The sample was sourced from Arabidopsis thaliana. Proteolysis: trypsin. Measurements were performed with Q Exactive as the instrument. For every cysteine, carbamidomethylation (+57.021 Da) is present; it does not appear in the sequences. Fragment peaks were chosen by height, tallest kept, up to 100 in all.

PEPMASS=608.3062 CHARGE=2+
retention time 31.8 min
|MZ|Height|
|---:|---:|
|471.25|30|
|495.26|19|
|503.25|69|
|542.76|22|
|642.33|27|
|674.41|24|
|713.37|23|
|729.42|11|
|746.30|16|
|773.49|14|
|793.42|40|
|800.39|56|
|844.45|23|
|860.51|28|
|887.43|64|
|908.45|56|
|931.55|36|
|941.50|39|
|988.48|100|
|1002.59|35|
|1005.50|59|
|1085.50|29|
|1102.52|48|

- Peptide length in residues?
  It contains 11 residues.

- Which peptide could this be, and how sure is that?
  * INTSSAFNSFK [firm]

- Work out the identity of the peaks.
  {"y9": 988.48, "b5": 503.25, "y8": 887.43, "y7": 800.39, "y10": 1102.52, "y10-NH3": 1085.50, "y5": 642.33, "y6": 713.37, "y10-H2O^2": 542.76, "y4": 495.26}

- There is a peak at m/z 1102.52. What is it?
  m/z: 1102.52 | Ion: y10 | Description: the last 10 residues (NTSSAFNSFK), charge 1+